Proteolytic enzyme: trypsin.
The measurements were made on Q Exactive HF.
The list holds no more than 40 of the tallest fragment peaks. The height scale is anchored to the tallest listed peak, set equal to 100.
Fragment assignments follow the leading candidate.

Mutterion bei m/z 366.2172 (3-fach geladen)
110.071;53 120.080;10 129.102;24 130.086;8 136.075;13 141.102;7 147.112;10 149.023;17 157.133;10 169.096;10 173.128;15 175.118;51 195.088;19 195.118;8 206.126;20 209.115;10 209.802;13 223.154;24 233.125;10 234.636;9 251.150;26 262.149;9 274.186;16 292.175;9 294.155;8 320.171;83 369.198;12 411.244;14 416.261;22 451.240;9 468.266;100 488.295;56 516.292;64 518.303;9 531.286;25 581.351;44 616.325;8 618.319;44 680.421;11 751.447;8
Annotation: 110.071 imm. H | 136.075 imm. Y | 175.118 y1 | 195.088 internal GH | 206.126 y3²⁺ | 209.115 b3²⁺ | 234.636 y4²⁺ | 274.186 y2 | 292.175 a2 | 294.155 internal GHV | 320.171 b2 | 411.244 y3 | 451.240 y4-NH3 | 468.266 y4 | 488.295 a4 | 516.292 b4 | 581.351 y5 | 680.421 y6
Interpretation: RYPVIGHVR [confident, 99%]
Mods: none | Formula: C50H81N17O11 | Matched intensity: 64% | Cleavages seen: 7 of 8 | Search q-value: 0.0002 | Precursor neutral mass: 1095.630 Da | Stretches of unproven order: R1-Y2